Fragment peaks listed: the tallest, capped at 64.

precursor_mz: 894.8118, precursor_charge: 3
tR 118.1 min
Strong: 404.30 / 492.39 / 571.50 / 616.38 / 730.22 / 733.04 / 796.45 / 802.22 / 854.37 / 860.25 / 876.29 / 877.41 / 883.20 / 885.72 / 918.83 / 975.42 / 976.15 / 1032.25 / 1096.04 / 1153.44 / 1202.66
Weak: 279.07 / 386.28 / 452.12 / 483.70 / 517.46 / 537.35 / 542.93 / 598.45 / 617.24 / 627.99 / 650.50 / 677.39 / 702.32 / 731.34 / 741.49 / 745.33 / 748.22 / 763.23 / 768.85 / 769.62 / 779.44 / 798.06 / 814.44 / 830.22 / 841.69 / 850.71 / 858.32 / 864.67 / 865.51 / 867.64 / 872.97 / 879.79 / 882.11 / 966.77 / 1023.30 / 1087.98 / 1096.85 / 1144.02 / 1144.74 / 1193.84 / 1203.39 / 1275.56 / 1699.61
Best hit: DYVNQLNQILQVLGTPPDETLRR (confident, 99%)
Modified residues: none
Chemical formula: C117H192N34O38
Theoretical neutral mass: 2681.4137 Da
Error: -0.0 ppm
Intensity explained: 49%
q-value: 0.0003
From protein: Mitogen-activated protein kinase SLT2/MPK1 (SLT2, Q00772)
Neutral mass: 2681.414 Da
Peaks accounted for: 279.07 b2 | 452.12 y12³⁺ | 492.39 y8²⁺ or b4 | 542.93 y9²⁺ | 571.50 y10²⁺ | 627.99 y11²⁺ | 677.39 y12²⁺ | 741.49 y13²⁺ | 798.06 y14²⁺ | 802.22 y21³⁺ | 830.22 b7-NH3 | 854.37 y15²⁺ | 918.83 y16²⁺ | 975.42 b8 or y17²⁺ | 1023.30 y18-H2O²⁺ | 1032.25 y18²⁺ | 1096.04 y19²⁺ | 1144.02 y20-H2O²⁺ | 1153.44 y20²⁺ | 1193.84 y21-H2O²⁺ | 1202.66 y21²⁺

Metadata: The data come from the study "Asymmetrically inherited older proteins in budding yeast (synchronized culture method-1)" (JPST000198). The biological source of the sample is Saccharomyces cerevisiae. The proteins had been digested by trypsin. Data were collected on LTQ Orbitrap. MS2 resolution: low (0.5 m/z tolerance).